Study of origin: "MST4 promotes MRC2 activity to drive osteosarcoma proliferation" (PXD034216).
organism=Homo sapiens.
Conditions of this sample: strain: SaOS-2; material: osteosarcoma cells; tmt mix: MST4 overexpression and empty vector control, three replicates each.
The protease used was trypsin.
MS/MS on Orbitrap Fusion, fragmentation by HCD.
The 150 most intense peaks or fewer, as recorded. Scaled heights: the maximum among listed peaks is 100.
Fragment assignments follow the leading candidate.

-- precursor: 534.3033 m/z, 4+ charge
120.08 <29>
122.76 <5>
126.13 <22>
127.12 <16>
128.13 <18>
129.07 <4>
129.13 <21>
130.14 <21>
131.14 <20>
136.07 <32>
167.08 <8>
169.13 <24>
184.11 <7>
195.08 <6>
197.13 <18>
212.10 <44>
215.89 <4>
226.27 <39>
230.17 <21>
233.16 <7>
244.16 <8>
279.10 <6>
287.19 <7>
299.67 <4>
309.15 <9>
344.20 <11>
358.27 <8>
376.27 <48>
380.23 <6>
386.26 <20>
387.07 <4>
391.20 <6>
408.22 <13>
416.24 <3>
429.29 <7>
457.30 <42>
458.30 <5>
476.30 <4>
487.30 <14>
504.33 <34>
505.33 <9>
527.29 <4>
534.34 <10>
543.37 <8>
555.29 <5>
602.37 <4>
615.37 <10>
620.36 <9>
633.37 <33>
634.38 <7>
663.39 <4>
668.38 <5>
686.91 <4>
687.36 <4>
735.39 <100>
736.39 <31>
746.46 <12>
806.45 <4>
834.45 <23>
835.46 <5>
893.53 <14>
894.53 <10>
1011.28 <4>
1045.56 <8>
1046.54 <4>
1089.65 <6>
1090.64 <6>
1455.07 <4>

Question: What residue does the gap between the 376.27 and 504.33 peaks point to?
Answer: Delta = 128.06; match: glutamine (Q) (residue mass 128.06).

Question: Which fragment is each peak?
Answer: 376.27 [y1]; 504.33 [y2]; 633.37 [y3]; 746.46 [y4]; 893.53 [y5]; 1089.65 [y7]; 287.19 [b1]; 386.26 [b2]; 457.30 [b3]; 620.36 [b4]; 735.39 [b5]; 834.45 [b6]; 1045.56 [b8]; 487.30 [y2-NH3]; 244.16 [y2-NH3++]; 615.37 [y3-H2O]; 358.27 [a2]; 429.29 [a3]; 169.13 [internal VP-CO]; 184.11 [internal PN-CO]; 197.13 [internal VP]; 212.10 [internal PN]; 279.10 [internal YD]; 309.15 [internal PNP]; 344.20 [internal PVF]; 408.22 [internal VPNP]; 555.29 [internal PNPVF]; 668.38 [internal PNPVFL]; 120.08 [F immonium]; 136.07 [Y immonium]; 230.17 [tag ion]; 126.13 [reporter ion]; 127.12 [reporter ion]; 128.13 [reporter ion]; 129.13 [reporter ion]; 130.14 [reporter ion]; 131.14 [reporter ion]; 458.30 [b3 iso1]; 505.33 [y2 iso1]; 634.38 [y3 iso1]; 736.39 [b5 iso1]; 835.46 [b6 iso1]; 894.53 [y5 iso1]

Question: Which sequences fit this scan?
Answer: (+229.16)-GVAYDVPNPVFLEQK(+229.16)
Estimated confidence: 99%

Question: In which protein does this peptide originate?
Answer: Lanosterol 14-alpha demethylase (CYP51A1, Q16850), residues 148 to 162.

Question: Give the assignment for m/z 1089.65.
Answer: The peak at m/z 1089.65 is y7: the last 7 residues (PVFLEQK), charge 1+.